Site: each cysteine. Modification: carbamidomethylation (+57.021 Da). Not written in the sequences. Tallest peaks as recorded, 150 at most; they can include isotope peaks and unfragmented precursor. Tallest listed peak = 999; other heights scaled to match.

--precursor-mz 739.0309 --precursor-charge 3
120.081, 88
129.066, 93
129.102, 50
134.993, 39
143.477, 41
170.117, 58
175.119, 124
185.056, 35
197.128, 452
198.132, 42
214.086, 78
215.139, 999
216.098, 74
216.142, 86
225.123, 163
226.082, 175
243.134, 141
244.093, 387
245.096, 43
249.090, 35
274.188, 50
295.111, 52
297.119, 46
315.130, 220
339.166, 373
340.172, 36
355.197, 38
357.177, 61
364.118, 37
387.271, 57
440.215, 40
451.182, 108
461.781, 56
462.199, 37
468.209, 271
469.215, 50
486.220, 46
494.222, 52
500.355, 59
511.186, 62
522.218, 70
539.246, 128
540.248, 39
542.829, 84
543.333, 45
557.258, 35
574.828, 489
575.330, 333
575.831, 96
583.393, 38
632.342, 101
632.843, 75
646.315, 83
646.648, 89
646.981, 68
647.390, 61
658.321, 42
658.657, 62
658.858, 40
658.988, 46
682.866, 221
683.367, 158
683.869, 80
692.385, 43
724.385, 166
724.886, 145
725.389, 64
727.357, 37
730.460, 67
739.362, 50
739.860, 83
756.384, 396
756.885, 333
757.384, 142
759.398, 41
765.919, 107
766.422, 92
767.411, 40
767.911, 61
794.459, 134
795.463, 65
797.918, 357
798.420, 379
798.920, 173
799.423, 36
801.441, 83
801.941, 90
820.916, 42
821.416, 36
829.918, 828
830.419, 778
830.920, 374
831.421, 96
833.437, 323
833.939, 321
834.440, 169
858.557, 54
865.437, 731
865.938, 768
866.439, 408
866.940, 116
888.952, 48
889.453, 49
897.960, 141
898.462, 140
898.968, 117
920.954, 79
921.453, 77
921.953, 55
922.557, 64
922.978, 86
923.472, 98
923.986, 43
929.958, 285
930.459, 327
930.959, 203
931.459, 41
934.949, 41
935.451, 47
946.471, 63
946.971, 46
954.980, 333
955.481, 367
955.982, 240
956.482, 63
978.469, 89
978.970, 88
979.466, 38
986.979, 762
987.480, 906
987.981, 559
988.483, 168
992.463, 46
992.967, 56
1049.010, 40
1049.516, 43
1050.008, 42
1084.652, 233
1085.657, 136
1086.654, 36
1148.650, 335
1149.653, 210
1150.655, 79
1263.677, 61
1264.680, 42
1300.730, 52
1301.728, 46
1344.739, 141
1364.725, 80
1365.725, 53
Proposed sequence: EINEAFM(ox)TDPEKFM(ox)LLVR, probability 99%
Mods: oxidation on M7 and oxidation on M14; Mass error: +0.4 ppm; Bonds covered: 15 of 17; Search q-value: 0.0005; From protein: Zinc finger protein sdc-3 (sdc-3, P34706); Precursor neutral mass: 2214.071 Da
What each peak is: {"120.081": "Imm-F", "175.119": "y1", "215.139": "a2", "216.098": "internal NE-CO", "216.142": "a2 isotope", "225.123": "b2-H2O", "226.082": "internal NE-H2O", "243.134": "b2", "244.093": "internal NE", "245.096": "internal NE isotope", "249.090": "internal M(ox)T", "274.188": "y2", "295.111": "internal FM(ox)", "297.119": "internal NEA-H2O", "315.130": "internal NEA", "339.166": "b3-H2O", "340.172": "b3-H2O isotope", "355.197": "internal PEK", "357.177": "b3", "364.118": "internal M(ox)TD", "387.271": "y3", "461.781": "y7++", "462.199": "internal NEAF", "468.209": "b4-H2O", "469.215": "b4-H2O isotope", "486.220": "b4", "500.355": "y4", "511.186": "internal FM(ox)TD", "539.246": "b5-H2O", "540.248": "b5-H2O isotope", "542.829": "y9-CH4SO++", "543.333": "y9-CH4SO++ isotope", "557.258": "b5", "574.828": "y9++", "575.330": "y9++ isotope", "575.831": "y9++ 2nd isotope", "583.393": "y5-CH4SO", "632.342": "y10++", "632.843": "y10++ isotope", "647.390": "y5", "658.321": "y16+++", "658.657": "y16+++ isotope", "658.988": "y16+++ 2nd isotope", "682.866": "y11++", "683.367": "y11++ isotope", "683.869": "y11++ 2nd isotope", "724.385": "y12-CH4SO++", "724.886": "y12-CH4SO++ isotope", "725.389": "y12-CH4SO++ 2nd isotope", "730.460": "y6-CH4SO", "756.384": "y12++", "756.885": "y12++ isotope", "757.384": "y12++ 2nd isotope", "794.459": "y6", "795.463": "y6 isotope", "797.918": "y13-CH4SO++", "798.420": "y13-CH4SO++ isotope", "798.920": "y13-CH4SO++ 2nd isotope", "799.423": "y13-CH4SO++ 3rd isotope", "820.916": "y13-H2O++", "821.416": "y13-H2O++ isotope", "829.918": "y13++", "830.419": "y13++ isotope", "830.920": "y13++ 2nd isotope", "831.421": "y13++ 3rd isotope", "833.437": "y14-CH4SO++", "833.939": "y14-CH4SO++ isotope", "834.440": "y14-CH4SO++ 2nd isotope", "858.557": "y7-CH4SO", "865.437": "y14++", "865.938": "y14++ isotope", "866.439": "y14++ 2nd isotope", "866.940": "y14++ 3rd isotope", "897.960": "y15-CH4SO++", "898.462": "y15-CH4SO++ isotope", "898.968": "y15-CH4SO++ 2nd isotope", "920.954": "y15-H2O++", "921.453": "y15-H2O++ isotope", "921.953": "y15-H2O++ 2nd isotope", "922.557": "y7", "929.958": "y15++", "930.459": "y15++ isotope", "930.959": "y15++ 2nd isotope", "931.459": "y15++ 3rd isotope", "954.980": "y16-CH4SO++", "955.481": "y16-CH4SO++ isotope", "955.982": "y16-CH4SO++ 2nd isotope", "956.482": "y16-CH4SO++ 3rd isotope", "978.469": "y16-NH3++", "978.970": "y16-NH3++ isotope", "979.466": "y16-NH3++ 2nd isotope", "986.979": "y16++", "987.480": "y16++ isotope", "987.981": "y16++ 2nd isotope", "988.483": "y16++ 3rd isotope", "1084.652": "y9-CH4SO", "1085.657": "y9-CH4SO isotope", "1086.654": "y9-CH4SO 2nd isotope", "1148.650": "y9", "1149.653": "y9 isotope", "1150.655": "y9 2nd isotope", "1263.677": "y10", "1264.680": "y10 isotope", "1300.730": "y11-CH4SO", "1301.728": "y11-CH4SO isotope", "1364.725": "y11", "1365.725": "y11 isotope"}

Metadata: The specimen is from Caenorhabditis elegans. Experimental condition: treatment: BS3 cross-linking; dose: 0.5 mM BS3; extract: in-gel trypsin digest of cross-linked bands. Protease: trypsin. Source instrument: Orbitrap Ascend.